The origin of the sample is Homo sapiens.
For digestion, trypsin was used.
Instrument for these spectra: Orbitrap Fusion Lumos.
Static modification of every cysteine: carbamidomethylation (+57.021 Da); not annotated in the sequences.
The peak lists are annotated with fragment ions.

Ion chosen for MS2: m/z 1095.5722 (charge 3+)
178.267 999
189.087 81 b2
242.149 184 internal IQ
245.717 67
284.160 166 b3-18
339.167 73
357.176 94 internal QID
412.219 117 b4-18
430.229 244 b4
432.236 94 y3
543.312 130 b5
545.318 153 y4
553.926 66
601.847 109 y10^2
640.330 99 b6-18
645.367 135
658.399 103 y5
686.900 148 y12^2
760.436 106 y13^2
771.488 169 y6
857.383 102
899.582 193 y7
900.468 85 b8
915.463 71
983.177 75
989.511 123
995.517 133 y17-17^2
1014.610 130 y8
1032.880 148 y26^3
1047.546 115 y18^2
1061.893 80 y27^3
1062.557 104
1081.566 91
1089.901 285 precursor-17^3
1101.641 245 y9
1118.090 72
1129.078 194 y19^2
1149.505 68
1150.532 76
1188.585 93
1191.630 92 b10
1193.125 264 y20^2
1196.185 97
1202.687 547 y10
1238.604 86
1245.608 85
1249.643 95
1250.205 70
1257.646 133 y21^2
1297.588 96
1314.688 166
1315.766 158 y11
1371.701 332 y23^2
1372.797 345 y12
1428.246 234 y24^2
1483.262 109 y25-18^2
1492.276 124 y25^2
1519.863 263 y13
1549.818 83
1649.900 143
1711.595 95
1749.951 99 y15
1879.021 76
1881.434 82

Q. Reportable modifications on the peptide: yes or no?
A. The answer is no.

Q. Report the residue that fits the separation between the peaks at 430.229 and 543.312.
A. Here the gap is 113.083, a match for leucine or isoleucine (L/I) with its residue mass of 113.084.

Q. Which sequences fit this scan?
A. TSIQIDLEKYSEQTEFGITSDKLLLAWR
Certainty: very strong, 99%